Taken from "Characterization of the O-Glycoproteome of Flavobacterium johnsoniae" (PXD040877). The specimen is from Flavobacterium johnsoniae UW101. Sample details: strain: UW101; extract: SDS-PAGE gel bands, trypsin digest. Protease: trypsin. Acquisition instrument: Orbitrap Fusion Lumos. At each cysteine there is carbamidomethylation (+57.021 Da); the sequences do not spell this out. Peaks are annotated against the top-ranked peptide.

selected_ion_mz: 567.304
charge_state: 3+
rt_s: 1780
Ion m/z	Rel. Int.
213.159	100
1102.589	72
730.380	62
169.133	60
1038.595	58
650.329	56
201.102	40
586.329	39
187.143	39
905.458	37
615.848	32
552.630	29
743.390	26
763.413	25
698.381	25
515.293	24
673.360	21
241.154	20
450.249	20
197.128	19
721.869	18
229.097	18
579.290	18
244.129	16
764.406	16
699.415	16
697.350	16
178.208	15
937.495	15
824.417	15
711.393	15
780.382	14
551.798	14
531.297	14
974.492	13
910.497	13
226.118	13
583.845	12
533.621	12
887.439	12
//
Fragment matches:
450.249  y3 +M(ox)RK
579.290  y4 +E
650.329  y5 +A
763.413  y6 +L
1102.589  y9 +PEL
551.798  y9^2+
615.848  y10^2+ +K
673.360  y11^2+ +D
730.380  y12^2+ +N
241.154  b2 +(+26)-TL
824.417  b7
937.495  b8 +L
515.293  y4-CH4SO
586.329  y5-CH4SO
699.415  y6-CH4SO
1038.595  y9-CH4SO
583.845  y10-CH4SO^2+
698.381  y12-CH4SO^2+
721.869  y12-NH3^2+
213.159  a2
244.129  internal-DK
Rank 1: (+26)-TLNDKPELLAEM(ox)RK
P(correct): 75%
Observed mass: 1698.890 Da